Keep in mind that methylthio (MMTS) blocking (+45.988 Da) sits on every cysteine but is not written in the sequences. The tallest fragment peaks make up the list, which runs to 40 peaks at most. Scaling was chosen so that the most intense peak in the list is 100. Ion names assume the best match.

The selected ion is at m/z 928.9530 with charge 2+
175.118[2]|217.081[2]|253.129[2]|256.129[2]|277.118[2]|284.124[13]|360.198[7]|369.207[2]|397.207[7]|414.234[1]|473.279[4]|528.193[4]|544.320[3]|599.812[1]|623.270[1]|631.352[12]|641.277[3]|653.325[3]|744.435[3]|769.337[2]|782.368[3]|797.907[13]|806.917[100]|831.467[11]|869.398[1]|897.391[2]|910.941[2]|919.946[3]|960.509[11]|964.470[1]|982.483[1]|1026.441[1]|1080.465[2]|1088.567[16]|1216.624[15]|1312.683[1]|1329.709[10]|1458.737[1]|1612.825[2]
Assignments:
175.118 y1 +R
360.198 y3 +NA
473.279 y4 +I
544.320 y5 +A
631.352 y6 +S
744.435 y7 +I
831.467 y8 +S
960.509 y9 +E
1088.567 y10 +Q
1216.624 y11 +Q
1329.709 y12 +L
1612.825 y15 +PGE
806.917 y15++
528.193 b5
641.277 b6 +L
769.337 b7 +Q
897.391 b8 +Q
1026.441 b9 +E
599.812 y11-H2O++
1312.683 y12-NH3
797.907 y15-H2O++
623.270 b6-H2O
217.081 a2
869.398 a8
919.946 parent-H2O++
284.124 EPG internal
397.207 PGEL internal
653.325 PGELQQ internal
Putative peptide: DEPGELQQESISAINAR
Conf.: secure
Next best: none
Calculated mass: 1855.8912 Da
Error: +0.1 ppm
Bonds covered: 12 of 16
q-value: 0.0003
Source protein: Metalloendopeptidase (HPBE_LOCUS16642, A0A183G4Z8)
Residues: 484-500
Residues whose order the peaks leave open: D1-E2, P3-E5, N15-A16

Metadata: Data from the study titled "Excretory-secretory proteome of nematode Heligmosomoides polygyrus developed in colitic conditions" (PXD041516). The sample was obtained from Heligmosomoides polygyrus bakeri. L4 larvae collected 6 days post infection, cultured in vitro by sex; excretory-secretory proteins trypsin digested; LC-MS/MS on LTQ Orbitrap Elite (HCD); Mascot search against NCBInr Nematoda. Sample conditions: material: excretory-secretory products; time: L4 stage (6 days post infection). Enzymatic digestion was performed using trypsin. Measurements were performed with LTQ Orbitrap Elite as the instrument.